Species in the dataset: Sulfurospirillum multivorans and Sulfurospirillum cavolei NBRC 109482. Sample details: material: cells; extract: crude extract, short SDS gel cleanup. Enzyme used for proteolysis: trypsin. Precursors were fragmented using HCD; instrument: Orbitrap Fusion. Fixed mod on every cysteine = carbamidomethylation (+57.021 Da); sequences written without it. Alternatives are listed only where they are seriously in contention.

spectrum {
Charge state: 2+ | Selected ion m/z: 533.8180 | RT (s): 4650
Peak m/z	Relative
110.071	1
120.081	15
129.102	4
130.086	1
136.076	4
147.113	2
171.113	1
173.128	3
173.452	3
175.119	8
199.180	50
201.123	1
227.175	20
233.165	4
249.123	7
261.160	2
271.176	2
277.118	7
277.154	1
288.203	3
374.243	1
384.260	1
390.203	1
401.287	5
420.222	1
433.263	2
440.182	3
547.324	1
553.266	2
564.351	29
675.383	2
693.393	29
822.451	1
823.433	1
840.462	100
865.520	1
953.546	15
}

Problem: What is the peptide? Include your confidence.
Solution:
* LLFEYLLR | secure

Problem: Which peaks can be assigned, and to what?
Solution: 175.119 y1+, 288.203 y2+, 401.287 y3+, 564.351 y4+, 693.393 y5+, 840.462 y6+, 953.546 y7+, 227.175 b2+, 374.243 b3+, 271.176 y2-NH3+, 384.260 y3-NH3+, 547.324 y4-NH3+, 675.383 y5-H2O+, 822.451 y6-H2O+, 823.433 y6-NH3+, 199.180 a2+, 233.165 internal-LF-CO, 249.123 internal-FE-CO, 261.160 internal-LF, 277.118 internal-FE, 277.154 internal-YL, 390.203 internal-LFE, 440.182 internal-FEY, 553.266 internal-LFEY, 120.081 imm F, 136.076 imm Y

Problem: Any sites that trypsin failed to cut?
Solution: Missed sites: 0.

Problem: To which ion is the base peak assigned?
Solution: mz=840.462; ion=y6+; description=the last 6 residues (FEYLLR), charge 1+

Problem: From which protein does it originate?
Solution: NAD(P)H-flavin oxidoreductase (CFH80_02825, A0A2D3WDL6, Sulfurospirillum cavolei), residues 168 to 175; the same sequence is also encoded elsewhere (other genes: 1).